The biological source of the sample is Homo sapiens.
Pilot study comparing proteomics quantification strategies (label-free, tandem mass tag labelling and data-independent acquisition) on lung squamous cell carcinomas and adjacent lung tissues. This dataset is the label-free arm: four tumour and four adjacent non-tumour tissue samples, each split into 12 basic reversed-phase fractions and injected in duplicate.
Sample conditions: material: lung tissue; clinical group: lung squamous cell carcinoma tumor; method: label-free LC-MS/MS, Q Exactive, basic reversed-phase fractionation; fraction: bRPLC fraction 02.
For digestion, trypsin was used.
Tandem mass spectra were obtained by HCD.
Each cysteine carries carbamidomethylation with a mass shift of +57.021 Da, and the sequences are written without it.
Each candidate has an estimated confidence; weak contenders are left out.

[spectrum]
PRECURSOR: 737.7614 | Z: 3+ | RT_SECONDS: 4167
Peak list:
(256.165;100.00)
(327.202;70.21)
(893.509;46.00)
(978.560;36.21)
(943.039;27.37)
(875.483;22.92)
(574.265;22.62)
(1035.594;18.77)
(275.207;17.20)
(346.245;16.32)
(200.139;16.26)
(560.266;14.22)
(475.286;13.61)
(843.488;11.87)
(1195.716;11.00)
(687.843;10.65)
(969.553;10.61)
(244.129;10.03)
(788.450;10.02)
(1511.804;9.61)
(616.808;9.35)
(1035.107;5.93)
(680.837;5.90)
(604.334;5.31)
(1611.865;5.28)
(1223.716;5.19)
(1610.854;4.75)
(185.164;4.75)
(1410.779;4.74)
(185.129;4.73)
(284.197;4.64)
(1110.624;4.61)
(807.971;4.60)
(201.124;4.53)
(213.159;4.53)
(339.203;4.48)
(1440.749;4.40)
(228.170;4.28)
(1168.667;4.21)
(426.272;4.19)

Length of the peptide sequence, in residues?
It contains 20 residues.

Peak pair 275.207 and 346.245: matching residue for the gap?
The gap is 71.038, which matches alanine (A), residue mass 71.037.

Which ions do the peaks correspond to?
  185.129 internal-LA
  200.139 internal-AK
  201.124 internal-VT
  228.170 a2
  256.165 b2
  275.207 y2
  284.197 internal-LAV
  327.202 b3
  346.245 y3
  426.272 b4
  475.286 y4
  604.334 y5
  788.450 y7
  875.483 y8
  893.509 y16^2
  943.039 y17^2
  969.553 y18-18^2
  978.560 y18^2
  1035.107 y19^2
  1110.624 b10
  1195.716 a11
  1223.716 b11

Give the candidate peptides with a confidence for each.
[Carbamyl]-VLAVTAIRENLISALEEAKK (confident, 99%)

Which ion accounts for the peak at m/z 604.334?
m/z 604.334 represents y5, namely the last 5 residues (EEAKK), charge 1+.

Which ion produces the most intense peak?
The signal at m/z 256.165 corresponds to b2, namely the first 2 residues (VL), charge 1+.

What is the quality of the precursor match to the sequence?
The calculated m/z comes out at 737.7618, for an error of -0.5 ppm.